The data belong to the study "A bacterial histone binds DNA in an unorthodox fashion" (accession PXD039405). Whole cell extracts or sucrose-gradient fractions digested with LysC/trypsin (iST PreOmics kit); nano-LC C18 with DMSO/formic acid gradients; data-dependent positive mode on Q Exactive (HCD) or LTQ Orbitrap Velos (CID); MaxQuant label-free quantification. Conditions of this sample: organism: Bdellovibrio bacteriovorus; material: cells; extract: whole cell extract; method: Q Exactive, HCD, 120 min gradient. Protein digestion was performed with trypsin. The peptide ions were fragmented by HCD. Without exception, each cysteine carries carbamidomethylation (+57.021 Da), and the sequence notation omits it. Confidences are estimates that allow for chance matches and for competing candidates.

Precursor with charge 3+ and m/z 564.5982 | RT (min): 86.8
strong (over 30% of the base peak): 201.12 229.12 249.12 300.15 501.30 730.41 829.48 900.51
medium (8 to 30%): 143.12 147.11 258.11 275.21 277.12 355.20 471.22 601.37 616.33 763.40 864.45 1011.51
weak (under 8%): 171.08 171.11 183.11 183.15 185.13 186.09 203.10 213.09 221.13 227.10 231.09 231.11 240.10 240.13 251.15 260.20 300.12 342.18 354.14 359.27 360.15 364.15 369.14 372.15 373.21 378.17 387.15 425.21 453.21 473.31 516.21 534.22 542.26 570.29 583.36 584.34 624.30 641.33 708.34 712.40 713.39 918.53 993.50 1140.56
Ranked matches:
1) FESSTEFTFDPEKK (prob. 99%)
Modifications: none
Mass error: +0.1 ppm
Intensity explained: 35%
Protein's organism: Bdellovibrio bacteriovorus
Residues the ladder does not order: F1-E2, S4-T5, P11-E12
Annotation:
- 501.30: y4
- 249.12: a2
- 300.15: y5-NH3 2+
- 864.45: y7
- 1011.51: y8
- 277.12: b2
- 763.40: y6
- 275.21: y2
- 355.20: PEK internal
- 147.11: y1
- 616.33: y5
- 1140.56: y9
- 364.15: b3
- 251.15: y4 2+
- 708.34: y12 2+
- 360.15: FDP internal
- 534.22: b5-H2O
- 993.50: y8-H2O
- 378.17: TEF internal
Probably mixed in: DLAVEQNVIK/2 at m/z 564.82, with b2 229.12, y2 260.20, y3 359.27, y4 473.31, y5 601.37, y6 730.41, y7 829.48, y8 900.51